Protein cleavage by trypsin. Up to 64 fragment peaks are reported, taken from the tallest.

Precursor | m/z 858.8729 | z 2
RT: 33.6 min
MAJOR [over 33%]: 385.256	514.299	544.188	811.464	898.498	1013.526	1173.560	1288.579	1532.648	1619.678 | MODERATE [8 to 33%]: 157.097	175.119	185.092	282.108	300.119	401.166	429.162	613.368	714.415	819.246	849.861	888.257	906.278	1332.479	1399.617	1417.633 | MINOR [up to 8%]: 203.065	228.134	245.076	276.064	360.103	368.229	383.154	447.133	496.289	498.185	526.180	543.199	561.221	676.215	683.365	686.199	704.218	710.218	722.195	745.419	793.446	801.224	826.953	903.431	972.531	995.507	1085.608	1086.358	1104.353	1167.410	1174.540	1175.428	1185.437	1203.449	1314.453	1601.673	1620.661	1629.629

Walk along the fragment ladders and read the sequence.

The 2+ precursor at m/z 858.8729 corresponds to a neutral mass of 1715.731 Da.

y ions: C-terminus first, starting mass water plus a proton (19.018):
y1 175.119: +156.101 = R
y3 385.256: +210.137 = perhaps L/I + P (order unknown)
y4 514.299: +129.043 = E
y5 613.368: +99.069 = V
y6 714.415: +101.047 = T
y7 811.464: +97.049 = P
y8 898.498: +87.034 = S
y9 1013.526: +115.028 = D
y10 1173.560: +160.034 = C(+57.02)
y11 1288.579: +115.019 = D
y12 1417.633: +129.054 = E
y13 1532.648: +115.015 = D
y14 1619.678: +87.030 = S
From the last y ion to the intact peptide (MH+): 97.06 = P

Here is the b series, read from the N-terminus and starting from a proton (1.007):
b2 185.092: +184.085 = perhaps P + S (order unknown)
b3 300.119: +115.027 = D
b4 429.162: +129.043 = E
b5 544.188: +115.026 = D
b6 704.218: +160.030 = C(+57.02)
b7 819.246: +115.028 = D
b8 906.278: +87.032 = S
b? 1203.449: +297.171 = a stretch that the mass alone does not identify
b? 1332.479: +129.030 = E
Step from the final b ion to the whole peptide (MH+ - H2O): 366.25 = a stretch that the mass alone does not identify

What the steps support is PSDEDC[+57.0215]DSPTVE<gap 210.137>R; they leave the rest open.

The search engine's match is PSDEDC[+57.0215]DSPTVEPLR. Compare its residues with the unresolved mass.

210.137 = PL (calculated 210.137)
Its calculated mass is 1715.731 Da, and the precursor gives 1715.731.

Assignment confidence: secure
Assigned peaks:
y1	175.119
y3	385.256
y4	514.299
y5	613.368
y6	714.415
y7	811.464
y8	898.498
y9	1013.526
y10	1173.560
y11	1288.579
y12	1417.633
y13	1532.648
y14	1619.678
b2	185.092
b3	300.119
b4	429.162
b5	544.188
b6	704.218
b7	819.246
b8	906.278
b11	1203.449
b12	1332.479
y3-NH3	368.229
y4-H2O	496.289
y9-H2O	995.507
y12-H2O	1399.617
y14-H2O	1601.673
b3-H2O	282.108
b5-H2O	526.180
b10-H2O	1086.358
b11-H2O	1185.437
a2	157.097
a4	401.166
precursor-H2O²⁺	849.861
int. SD	203.065
int. DE	245.076
int. DC[+57.0215]	276.064
int. DED	360.103
int. SDED	447.133